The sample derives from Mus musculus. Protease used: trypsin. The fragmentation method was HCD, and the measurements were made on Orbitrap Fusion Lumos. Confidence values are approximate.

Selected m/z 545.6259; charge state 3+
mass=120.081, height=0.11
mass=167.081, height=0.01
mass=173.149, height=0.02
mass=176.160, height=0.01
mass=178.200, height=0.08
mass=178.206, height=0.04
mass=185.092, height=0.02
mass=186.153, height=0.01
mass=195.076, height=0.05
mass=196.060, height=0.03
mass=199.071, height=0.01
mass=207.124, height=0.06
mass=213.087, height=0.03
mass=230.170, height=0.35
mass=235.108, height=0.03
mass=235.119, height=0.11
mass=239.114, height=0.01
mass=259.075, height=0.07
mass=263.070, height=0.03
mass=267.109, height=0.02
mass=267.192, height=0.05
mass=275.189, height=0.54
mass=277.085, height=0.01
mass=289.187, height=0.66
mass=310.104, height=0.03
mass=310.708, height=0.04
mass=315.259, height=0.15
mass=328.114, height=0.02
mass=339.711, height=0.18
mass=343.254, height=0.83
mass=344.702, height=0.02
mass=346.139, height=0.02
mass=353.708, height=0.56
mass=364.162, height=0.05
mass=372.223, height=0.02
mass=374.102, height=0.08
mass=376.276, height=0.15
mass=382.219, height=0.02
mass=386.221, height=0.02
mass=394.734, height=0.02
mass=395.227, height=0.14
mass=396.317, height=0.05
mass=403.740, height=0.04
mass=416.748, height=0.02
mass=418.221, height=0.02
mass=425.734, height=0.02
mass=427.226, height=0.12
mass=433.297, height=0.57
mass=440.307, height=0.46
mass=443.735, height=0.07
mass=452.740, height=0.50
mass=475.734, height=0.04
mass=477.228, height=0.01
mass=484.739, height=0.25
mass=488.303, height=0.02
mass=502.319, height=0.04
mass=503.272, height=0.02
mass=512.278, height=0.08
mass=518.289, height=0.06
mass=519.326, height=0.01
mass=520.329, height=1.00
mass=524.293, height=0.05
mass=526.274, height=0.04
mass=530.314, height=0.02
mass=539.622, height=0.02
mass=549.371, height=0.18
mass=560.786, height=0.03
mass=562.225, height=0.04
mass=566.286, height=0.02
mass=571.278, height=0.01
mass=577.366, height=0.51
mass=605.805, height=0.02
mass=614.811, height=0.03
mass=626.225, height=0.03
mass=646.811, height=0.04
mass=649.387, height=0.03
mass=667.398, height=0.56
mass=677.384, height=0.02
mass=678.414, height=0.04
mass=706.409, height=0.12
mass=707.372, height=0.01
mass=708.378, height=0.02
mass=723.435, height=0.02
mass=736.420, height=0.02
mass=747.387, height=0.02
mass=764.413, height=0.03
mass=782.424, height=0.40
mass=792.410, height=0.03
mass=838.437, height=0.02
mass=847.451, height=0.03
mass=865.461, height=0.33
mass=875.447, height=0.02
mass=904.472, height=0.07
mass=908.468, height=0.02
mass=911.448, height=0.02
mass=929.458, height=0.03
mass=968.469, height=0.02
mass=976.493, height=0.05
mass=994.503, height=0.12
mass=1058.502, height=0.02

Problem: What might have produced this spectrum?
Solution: [TMT6plex]-LPHEM[Oxidation]DFSGK[TMT6plex]
Probability correct: 99%

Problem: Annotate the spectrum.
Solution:
* 376.28 = y1+
* 433.30 = y2+
* 520.33 = y3+
* 667.40 = y4+
* 782.42 = y5+
* 929.46 = y6+
* 1058.50 = y7+
* 646.81 = y9++
* 343.25 = b1+
* 440.31 = b2+
* 577.37 = b3+
* 289.19 = b3++
* 706.41 = b4+
* 353.71 = b4++
* 427.23 = b5++
* 968.47 = b6+
* 484.74 = b6++
* 502.32 = y3-H2O+
* 649.39 = y4-H2O+
* 764.41 = y5-H2O+
* 865.46 = y6-CH4SO+
* 911.45 = y6-H2O+
* 994.50 = y7-CH4SO+
* 614.81 = y9-CH4SO++
* 344.70 = b4-H2O++
* 418.22 = b5-H2O++
* 904.47 = b6-CH4SO+
* 475.73 = b6-H2O++
* 315.26 = a1+
* 549.37 = a3+
* 678.41 = a4+
* 524.29 = parent-CH4SO+++
* 539.62 = parent-H2O+++
* 207.12 = internal PH-CO
* 235.11 = internal FS
* 235.12 = internal PH
* 239.11 = internal HE-CO
* 259.08 = internal EM[Oxidation]-H2O
* 263.07 = internal M[Oxidation]D
* 267.11 = internal HE
* 277.09 = internal EM[Oxidation]
* 364.16 = internal PHE
* 626.23 = internal PHEM[Oxidation]D
* 120.08 = imm. F
* 230.17 = tag ion

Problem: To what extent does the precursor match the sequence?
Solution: The calculated m/z is 545.6253, so the error is +1.2 ppm.

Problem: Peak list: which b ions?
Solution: b1, b2, b3, b4, b5 and b6.

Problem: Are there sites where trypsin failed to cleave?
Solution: The peptide contains none.

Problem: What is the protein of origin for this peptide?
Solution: Glycine dehydrogenase (decarboxylating), mitochondrial (Gldc, Q91W43), residues 253 to 262.